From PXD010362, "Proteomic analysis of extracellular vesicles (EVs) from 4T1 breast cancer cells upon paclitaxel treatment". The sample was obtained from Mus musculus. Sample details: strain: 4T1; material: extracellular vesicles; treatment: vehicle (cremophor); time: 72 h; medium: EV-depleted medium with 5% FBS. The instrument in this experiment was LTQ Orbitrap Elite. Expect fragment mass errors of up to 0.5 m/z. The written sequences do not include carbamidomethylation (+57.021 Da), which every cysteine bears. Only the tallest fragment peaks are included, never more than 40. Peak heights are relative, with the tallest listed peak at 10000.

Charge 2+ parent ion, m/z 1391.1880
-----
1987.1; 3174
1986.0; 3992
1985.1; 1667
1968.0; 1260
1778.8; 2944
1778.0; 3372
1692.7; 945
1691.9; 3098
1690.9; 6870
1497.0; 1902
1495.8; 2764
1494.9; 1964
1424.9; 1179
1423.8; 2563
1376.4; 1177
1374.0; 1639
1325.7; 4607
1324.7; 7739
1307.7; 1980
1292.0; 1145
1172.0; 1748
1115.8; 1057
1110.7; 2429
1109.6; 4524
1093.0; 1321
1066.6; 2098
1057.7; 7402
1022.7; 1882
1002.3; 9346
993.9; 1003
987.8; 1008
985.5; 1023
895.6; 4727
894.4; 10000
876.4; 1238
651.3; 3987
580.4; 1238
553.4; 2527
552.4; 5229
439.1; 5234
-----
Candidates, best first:
  (-nh3)-QAQQIVQPQSPVAVSQSKPGCFDNGK (0.99)
Molecular formula: C119H189N35O40S; Theoretical neutral mass: 2780.3552 Da; Mass error: +2.3 ppm; Share of listed intensity explained: 75%; Bonds covered: 14 of 25; From protein: Fibronectin (Fn1, P11276); Position in protein: 33-58; Order taken from the database: Q1-Q4, P8-Q9, P11-V12, S15-Q16, G20-C21, F22-K26
Fragment ions:
- 439.1: b4
- 552.4: b5
- 553.4: b5 13C
- 580.4: y5
- 651.3: b6
- 876.4: b8 or y8-H2O
- 894.4: y8
- 987.8: b9-NH3
- 1002.3: y19^2+
- 1022.7: y9
- 1109.6: y10
- 1110.7: y10 13C
- 1115.8: y21^2+
- 1307.7: y12-NH3
- 1324.7: y12
- 1325.7: y12 13C
- 1423.8: y13
- 1424.9: y13 13C
- 1494.9: y14
- 1690.9: y16
- 1691.9: y16 13C
- 1778.0: y17
- 1968.0: b19-NH3
- 1985.1: b19
- 1986.0: y19-NH3
- 1987.1: y19-NH3 13C